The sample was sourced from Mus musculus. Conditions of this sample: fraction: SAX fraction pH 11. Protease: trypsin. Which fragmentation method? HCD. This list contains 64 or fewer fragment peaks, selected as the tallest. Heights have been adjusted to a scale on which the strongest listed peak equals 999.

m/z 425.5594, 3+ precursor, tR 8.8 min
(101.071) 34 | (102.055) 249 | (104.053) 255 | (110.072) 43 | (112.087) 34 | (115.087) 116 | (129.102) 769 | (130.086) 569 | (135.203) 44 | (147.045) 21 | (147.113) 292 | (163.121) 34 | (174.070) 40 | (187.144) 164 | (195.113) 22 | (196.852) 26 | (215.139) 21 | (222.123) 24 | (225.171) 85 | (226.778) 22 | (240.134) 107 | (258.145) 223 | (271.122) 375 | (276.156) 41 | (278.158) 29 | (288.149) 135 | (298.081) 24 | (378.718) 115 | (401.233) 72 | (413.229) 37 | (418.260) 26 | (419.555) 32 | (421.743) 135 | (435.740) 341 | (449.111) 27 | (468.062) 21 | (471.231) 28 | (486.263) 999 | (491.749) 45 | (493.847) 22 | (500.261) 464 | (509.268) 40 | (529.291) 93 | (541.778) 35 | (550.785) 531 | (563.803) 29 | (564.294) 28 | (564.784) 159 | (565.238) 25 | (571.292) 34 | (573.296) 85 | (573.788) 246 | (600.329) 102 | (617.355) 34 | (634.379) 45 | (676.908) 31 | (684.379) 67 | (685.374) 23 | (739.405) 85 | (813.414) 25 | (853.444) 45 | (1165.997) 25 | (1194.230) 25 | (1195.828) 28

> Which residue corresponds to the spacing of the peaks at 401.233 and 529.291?
Between the peaks lies a gap of 128.058, matching glutamine (Q), for which the residue mass is 128.059.

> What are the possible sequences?
MRIQARNEEK (high)

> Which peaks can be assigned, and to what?
Q immonium = 101.07, E immonium = 102.06, M immonium = 104.05, R-NH3 immonium = 112.09, y1-H2O = 129.10, y1-NH3 = 130.09, y1 = 147.11, y2-H2O = 258.15, b2-NH3 = 271.12, y2 = 276.16, b2 = 288.15, b6++ = 378.72, b3 = 401.23, p-H2O+++ = 419.56, b7++ = 435.74, int. ARNE = 471.23, b8-NH3++ = 491.75, b8++ = 500.26, b4 = 529.29, y9-NH3++ = 563.80, b9++ = 564.78, b5 = 600.33, b6-NH3 = 739.41, b7-NH3 = 853.44

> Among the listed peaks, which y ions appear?
y1 and y2.

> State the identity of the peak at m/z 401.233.
m/z 401.233 is labelled b3, which refers to the first 3 residues (MRI), charge 1+.